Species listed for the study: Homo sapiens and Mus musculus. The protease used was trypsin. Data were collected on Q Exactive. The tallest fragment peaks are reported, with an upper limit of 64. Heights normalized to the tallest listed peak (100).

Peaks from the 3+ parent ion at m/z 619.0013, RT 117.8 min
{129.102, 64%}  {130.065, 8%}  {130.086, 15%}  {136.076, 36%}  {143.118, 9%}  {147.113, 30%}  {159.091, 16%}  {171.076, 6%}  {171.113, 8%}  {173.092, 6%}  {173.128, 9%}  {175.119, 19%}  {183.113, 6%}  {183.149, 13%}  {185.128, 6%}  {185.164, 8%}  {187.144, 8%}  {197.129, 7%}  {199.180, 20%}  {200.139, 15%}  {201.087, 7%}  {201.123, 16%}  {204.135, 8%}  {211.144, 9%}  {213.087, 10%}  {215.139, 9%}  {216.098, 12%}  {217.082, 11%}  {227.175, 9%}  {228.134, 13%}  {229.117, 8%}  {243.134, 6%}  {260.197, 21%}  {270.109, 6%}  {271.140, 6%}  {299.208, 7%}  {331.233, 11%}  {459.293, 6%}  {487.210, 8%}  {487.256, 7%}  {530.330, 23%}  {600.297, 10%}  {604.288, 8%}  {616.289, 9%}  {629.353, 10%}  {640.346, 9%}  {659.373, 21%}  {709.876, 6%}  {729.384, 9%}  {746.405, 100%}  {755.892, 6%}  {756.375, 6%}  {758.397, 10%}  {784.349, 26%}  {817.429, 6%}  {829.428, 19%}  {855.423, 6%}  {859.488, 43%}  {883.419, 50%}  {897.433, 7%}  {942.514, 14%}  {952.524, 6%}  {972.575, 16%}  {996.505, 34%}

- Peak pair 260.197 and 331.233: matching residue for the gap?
  Between the peaks lies a gap of 71.036, matching alanine (A), for which the residue mass is 71.037.

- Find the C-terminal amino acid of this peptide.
  The residue is lysine (K).

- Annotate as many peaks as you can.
  147.113 → y1 +K
260.197 → y2 +I
331.233 → y3 +A
459.293 → y4 +Q
530.330 → y5 +A
659.373 → y6 +E
746.405 → y7 +S
859.488 → y8 +I
972.575 → y9 +L
784.349 → b6
883.419 → b7 +V
996.505 → b8 +L
129.102 → y1-18
130.086 → y1-17
729.384 → y7-17
855.423 → a7
143.118 → internal AV-28
171.113 → internal AV
173.092 → internal EA-28
173.128 → internal IS-28
183.113 → internal IS-18
185.128 → internal AI
199.180 → internal LI-28
201.087 → internal EA
201.123 → internal IS
217.082 → internal SE
227.175 → internal LI
271.140 → internal AQA
136.076 → imm. Y

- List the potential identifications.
  YKEEYAVLISEAQAIK
How sure: 99%

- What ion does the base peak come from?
  The annotation at m/z 746.405 is y7, which stands for the last 7 residues (SEAQAIK), charge 1+.

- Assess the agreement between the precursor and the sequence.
  The error is +2.5 ppm, given a calculated m/z of 618.9998.

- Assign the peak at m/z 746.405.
  You are looking at y7 at m/z 746.405, which corresponds to the last 7 residues (SEAQAIK), charge 1+.